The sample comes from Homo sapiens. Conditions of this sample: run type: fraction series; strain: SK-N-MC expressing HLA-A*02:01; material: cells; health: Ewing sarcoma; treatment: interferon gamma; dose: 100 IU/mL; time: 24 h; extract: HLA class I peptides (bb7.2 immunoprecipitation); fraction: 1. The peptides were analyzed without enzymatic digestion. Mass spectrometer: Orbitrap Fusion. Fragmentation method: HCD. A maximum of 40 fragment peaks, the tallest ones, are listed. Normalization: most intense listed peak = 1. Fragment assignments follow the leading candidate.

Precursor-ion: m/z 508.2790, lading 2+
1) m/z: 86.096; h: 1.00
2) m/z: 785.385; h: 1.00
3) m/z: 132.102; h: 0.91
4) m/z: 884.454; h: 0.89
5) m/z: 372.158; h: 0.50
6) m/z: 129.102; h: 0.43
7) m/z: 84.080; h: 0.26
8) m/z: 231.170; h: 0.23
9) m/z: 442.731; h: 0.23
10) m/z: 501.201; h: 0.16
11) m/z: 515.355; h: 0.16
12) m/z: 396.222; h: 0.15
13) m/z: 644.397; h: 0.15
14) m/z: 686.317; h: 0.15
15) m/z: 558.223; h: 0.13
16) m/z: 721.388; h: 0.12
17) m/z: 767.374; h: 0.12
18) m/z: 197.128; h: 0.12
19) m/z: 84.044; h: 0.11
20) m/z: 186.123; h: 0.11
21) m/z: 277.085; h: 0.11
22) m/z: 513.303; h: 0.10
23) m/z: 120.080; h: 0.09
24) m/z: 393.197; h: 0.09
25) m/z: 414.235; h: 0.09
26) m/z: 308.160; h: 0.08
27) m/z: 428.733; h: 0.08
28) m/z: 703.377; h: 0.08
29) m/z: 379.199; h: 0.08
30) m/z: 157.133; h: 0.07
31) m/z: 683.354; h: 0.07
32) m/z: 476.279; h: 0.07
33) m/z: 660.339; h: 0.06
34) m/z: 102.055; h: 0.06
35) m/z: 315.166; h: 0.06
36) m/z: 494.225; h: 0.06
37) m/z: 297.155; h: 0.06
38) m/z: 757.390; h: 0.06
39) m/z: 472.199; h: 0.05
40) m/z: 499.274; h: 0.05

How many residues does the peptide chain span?
It has 9 residues.

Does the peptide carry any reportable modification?
Yes, record cyclisation to pyroglutamate on the N-terminus and oxidation on M3.

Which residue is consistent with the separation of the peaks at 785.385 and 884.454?
Measured gap 99.069 versus residue mass 99.068: a match to valine (V).

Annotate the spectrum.
y1 +L (132.10); y2 +V (231.17); y5 +GKV (515.36); y6 +E (644.40); y7++ +M(ox) (396.22); b3 +(pyro)-QLM(ox) (372.16); b4 +E (501.20); b5 +G (558.22); b6 +K (686.32); b7 +V (785.39); b7++ (393.20); b8 +V (884.45); b8++ (442.73); b3-CH4SO (308.16); b5-CH4SO (494.23); b7-CH4SO (721.39); b7-H2O (767.37); a1 (84.04); a2 (197.13); a7 (757.39); prec-CH4SO++ (476.28); prec-H2O++ (499.27); int(GK) (186.12); int(M(ox)E) (277.09); int(EGK-H2O) (297.16); int(EGK) (315.17); int(EGKV) (414.24); imm. K-NH3 (84.08); imm. L/I (86.10); imm. E (102.06)

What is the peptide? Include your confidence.
(pyro)-QLM(ox)EGKVVL
Confidence: 99%
Not ruled out: none

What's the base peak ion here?
Assignment for m/z 86.096: imm. L/I, i.e. the immonium ion of leucine or isoleucine.

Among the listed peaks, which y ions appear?
y1, y2, y5, y6 and y7.